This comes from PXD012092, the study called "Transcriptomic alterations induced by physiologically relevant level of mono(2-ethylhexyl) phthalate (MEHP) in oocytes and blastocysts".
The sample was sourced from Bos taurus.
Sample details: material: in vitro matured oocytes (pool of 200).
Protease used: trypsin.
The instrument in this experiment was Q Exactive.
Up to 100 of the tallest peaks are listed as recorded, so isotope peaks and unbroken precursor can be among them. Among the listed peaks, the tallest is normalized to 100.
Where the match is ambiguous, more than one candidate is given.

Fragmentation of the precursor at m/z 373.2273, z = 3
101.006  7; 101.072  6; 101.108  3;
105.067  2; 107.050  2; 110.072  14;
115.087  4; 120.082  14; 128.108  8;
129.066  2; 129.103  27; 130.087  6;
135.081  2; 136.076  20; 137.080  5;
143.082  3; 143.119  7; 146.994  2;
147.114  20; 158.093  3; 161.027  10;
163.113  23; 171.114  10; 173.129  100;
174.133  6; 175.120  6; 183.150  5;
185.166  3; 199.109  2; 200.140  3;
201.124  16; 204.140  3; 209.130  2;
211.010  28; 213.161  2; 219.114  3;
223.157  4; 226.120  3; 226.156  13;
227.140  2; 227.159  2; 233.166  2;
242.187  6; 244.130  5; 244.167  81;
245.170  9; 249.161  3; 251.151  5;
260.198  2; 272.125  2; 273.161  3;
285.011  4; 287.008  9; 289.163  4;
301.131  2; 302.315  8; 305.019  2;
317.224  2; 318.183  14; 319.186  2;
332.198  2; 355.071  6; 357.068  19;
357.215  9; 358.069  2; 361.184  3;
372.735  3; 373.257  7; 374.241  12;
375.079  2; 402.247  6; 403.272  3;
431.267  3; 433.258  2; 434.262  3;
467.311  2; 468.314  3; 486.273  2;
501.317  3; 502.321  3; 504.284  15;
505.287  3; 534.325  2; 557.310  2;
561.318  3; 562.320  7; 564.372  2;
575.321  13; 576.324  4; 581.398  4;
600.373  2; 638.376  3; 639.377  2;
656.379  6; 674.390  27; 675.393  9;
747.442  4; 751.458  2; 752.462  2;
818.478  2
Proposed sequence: SIVAFLKDPK (99%)
Modifications: none | Monoisotopic mass: 1116.6543 Da | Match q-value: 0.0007 | Protein: Protein disulfide-isomerase A5 (PDIA5, Q2KIL5) | Position in protein: 132-141 | Taxon: Bos taurus
Marked peaks: 101.11 (K immonium); 120.08 (F immonium); 129.10 (y1-H2O); 130.09 (y1-NH3); 147.11 (y1); 173.13 (a2); 174.13 (a2 M+1); 201.12 (b2); 226.16 (y2-H2O); 227.14 (y2-NH3); 227.16 (y2-H2O M+1); 244.17 (y2); 245.17 (y2 M+1); 318.18 (VAF internal); 319.19 (VAF internal M+1); 332.20 (AFL internal); 357.22 (LKD internal); 431.27 (IVAF internal); 504.28 (FLKD internal); 505.29 (FLKD internal M+1); 600.37 (y5); 747.44 (y6); 818.48 (y7)